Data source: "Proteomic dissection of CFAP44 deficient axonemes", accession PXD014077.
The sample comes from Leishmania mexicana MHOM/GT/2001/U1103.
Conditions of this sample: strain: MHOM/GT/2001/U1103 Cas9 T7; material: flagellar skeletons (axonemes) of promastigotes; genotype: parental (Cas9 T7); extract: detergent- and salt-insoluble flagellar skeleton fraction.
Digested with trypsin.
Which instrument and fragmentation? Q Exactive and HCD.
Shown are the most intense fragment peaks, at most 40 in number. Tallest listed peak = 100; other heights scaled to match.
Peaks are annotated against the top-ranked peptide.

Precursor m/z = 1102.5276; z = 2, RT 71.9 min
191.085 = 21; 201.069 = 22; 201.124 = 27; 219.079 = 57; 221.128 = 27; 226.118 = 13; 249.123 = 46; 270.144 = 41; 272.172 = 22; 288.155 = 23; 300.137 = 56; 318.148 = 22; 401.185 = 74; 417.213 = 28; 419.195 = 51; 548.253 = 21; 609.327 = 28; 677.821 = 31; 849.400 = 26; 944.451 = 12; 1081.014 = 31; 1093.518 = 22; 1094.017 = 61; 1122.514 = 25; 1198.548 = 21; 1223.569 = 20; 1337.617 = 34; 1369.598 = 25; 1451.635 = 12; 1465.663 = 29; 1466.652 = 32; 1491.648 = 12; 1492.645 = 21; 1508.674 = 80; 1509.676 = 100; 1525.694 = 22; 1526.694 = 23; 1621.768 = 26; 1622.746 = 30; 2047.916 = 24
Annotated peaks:
m/z 609.327: y4
m/z 677.821: y10(2+)
m/z 1525.694: y12
m/z 219.079: b2
m/z 318.148: b3
m/z 419.195: b4
m/z 849.400: y6-NH3
m/z 1122.514: y8-NH3
m/z 1223.569: y9-NH3
m/z 1337.617: y10-NH3
m/z 1508.674: y12-NH3
m/z 201.069: b2-H2O
m/z 300.137: b3-H2O
m/z 401.185: b4-H2O
m/z 548.253: b5-H2O
m/z 191.085: a2
m/z 1093.518: precursor-H2O(2+)
m/z 1094.017: precursor-NH3(2+)
m/z 201.124: internal VT
m/z 221.128: internal TF-CO
m/z 249.123: internal TF
m/z 270.144: internal SVT-H2O
m/z 288.155: internal SVT
m/z 1509.676: y12-NH3 iso1
m/z 1526.694: y12 iso1
Best match: MSVTFIGNNTC[Carbamidomethyl]IQEMFRR
P(correct): 90%
PTMs: carbamidomethylation on C11 | Precursor mass error: +3.2 ppm | Explained intensity: 74% | Bonds covered: 6 of 17 | Precursor neutral mass: 2203.041 Da | Stretches of unproven order: M1-S2, F5-I6, G7-N8, N9-E14, M15-R18